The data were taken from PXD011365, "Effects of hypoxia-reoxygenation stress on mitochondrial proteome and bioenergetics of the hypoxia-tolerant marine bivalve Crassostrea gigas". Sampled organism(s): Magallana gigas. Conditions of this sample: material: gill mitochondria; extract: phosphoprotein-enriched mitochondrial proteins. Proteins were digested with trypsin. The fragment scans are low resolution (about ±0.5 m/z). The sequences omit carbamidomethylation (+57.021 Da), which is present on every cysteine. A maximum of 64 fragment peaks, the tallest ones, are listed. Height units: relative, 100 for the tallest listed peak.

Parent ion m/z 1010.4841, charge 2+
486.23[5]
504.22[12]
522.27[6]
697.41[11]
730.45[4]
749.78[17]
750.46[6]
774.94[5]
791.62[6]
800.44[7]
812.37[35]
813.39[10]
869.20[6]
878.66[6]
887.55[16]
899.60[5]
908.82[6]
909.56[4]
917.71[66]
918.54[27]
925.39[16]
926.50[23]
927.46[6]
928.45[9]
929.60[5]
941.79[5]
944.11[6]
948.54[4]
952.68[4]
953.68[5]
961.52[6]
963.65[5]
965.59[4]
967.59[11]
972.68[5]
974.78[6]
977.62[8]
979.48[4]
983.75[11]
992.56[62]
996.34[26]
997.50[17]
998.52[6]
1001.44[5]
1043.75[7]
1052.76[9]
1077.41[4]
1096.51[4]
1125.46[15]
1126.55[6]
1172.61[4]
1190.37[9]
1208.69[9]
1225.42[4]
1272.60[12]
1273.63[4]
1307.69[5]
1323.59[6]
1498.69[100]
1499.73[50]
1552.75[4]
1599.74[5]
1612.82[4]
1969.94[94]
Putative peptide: FVSSTPEFEAIDSNSYVK, 0.99
Mods: none; Chemical formula: C91H134N20O32; Calculated monoisotopic mass: 2018.9473 Da; Precursor mass error: +3.1 ppm; Share of listed intensity explained: 46%; Cleavages seen: 9 of 17; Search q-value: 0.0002; Observed mass: 2018.954 Da; Order not shown by the fragments: F1-V2, P6-E7, S13-K18
Ions assigned:
  697.41 y6+
  812.37 y7+
  925.39 y8+
  996.34 y9+
  1125.46 y10+
  1272.60 y11+
  1498.69 y13+
  749.78 y13++
  1599.74 y14+
  800.44 y14++
  887.55 y16++
  522.27 b5+
  1208.69 b11+
  1323.59 b12+
  979.48 y9-NH3+
  504.22 b5-H2O+
  730.45 b7-H2O+
  1077.41 b10-H2O+
  1190.37 b11-H2O+
  1001.44 prec-H2O++
  813.39 y7+ 13C
  997.50 y9+ 13C
  1126.55 y10+ 13C
  1273.63 y11+ 13C
  1499.73 y13+ 13C